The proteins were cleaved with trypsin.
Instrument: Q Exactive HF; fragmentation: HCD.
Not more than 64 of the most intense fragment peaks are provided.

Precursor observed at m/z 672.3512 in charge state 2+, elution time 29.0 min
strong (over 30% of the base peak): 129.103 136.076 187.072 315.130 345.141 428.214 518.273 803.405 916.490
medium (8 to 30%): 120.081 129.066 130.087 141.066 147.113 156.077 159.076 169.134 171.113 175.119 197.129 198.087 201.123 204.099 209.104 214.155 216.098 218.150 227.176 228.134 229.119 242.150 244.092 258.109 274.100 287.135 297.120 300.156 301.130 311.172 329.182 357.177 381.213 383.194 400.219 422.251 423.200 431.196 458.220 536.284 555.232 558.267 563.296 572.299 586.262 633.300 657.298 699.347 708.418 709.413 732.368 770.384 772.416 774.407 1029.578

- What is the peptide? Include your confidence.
  #1 ADQLIAVDHYAK | very high

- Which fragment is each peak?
  * 129.103 = y1-H2O
* 130.087 = y1-NH3
* 136.076 = Y immonium
* 147.113 = y1
* 159.076 = a2
* 171.113 = int. AV
* 187.072 = b2
* 201.123 = y2-NH3
* 214.155 = int. QL-CO
* 216.098 = int. DQ-CO
* 218.150 = y2
* 227.176 = int. LI
* 242.150 = int. QL
* 244.092 = int. DQ
* 287.135 = a3
* 297.120 = b3-H2O
* 301.130 = int. HY
* 315.130 = b3
* 357.177 = int. DQL
* 381.213 = y3
* 400.219 = a4
* 423.200 = int. AVDH
* 428.214 = b4
* 518.273 = y4
* 633.300 = y5
* 732.368 = y6
* 803.405 = y7
* 916.490 = y8
* 1029.578 = y9

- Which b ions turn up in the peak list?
  b2, b3 and b4.